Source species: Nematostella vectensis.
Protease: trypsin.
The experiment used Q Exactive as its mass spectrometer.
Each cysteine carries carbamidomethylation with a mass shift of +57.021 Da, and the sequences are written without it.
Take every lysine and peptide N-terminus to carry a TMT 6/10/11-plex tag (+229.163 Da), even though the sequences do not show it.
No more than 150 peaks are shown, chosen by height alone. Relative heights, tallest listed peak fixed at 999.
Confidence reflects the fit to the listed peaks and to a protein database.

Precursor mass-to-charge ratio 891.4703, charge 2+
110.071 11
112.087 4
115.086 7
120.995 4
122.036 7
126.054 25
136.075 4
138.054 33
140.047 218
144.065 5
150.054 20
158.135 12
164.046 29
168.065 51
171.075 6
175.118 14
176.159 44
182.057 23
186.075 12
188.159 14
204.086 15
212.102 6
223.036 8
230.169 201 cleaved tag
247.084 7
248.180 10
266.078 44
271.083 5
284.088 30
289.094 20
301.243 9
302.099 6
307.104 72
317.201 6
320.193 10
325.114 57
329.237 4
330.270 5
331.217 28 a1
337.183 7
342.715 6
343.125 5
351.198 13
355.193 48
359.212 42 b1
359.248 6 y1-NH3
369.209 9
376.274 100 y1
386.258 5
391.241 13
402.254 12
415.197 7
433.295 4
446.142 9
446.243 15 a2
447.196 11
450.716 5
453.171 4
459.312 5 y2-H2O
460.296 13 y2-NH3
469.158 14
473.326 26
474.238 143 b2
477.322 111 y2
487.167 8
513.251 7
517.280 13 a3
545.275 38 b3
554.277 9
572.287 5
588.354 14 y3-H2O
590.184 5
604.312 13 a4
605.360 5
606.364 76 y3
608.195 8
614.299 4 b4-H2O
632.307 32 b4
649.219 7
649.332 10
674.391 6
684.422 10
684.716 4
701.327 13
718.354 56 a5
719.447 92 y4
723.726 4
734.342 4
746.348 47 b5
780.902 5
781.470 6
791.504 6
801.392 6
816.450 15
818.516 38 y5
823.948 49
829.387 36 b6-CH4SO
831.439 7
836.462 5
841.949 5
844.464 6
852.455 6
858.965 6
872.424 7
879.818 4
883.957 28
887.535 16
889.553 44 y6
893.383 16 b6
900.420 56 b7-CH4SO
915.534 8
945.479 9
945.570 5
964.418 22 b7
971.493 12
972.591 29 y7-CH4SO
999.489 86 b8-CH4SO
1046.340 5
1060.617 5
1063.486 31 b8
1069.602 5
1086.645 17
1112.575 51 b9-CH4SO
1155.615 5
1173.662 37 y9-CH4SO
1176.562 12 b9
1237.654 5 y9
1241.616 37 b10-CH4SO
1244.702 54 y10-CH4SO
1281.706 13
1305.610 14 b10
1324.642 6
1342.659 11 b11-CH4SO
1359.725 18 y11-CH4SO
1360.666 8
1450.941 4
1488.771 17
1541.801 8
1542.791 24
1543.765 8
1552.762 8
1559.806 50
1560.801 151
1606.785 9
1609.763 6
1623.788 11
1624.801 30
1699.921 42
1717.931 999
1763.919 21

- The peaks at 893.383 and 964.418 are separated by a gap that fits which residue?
  A gap of 71.035 fits alanine (A), residue mass 71.037.

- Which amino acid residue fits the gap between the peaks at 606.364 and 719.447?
  The residue mass of leucine or isoleucine (L/I) is 113.084, which matches the gap of 113.083.

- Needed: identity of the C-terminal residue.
  Lysine, K.

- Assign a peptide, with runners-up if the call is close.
  EDASNM[Oxidation]AVIETK (99%)

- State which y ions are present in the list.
  y1, y2, y3, y4, y5, y6 and y9.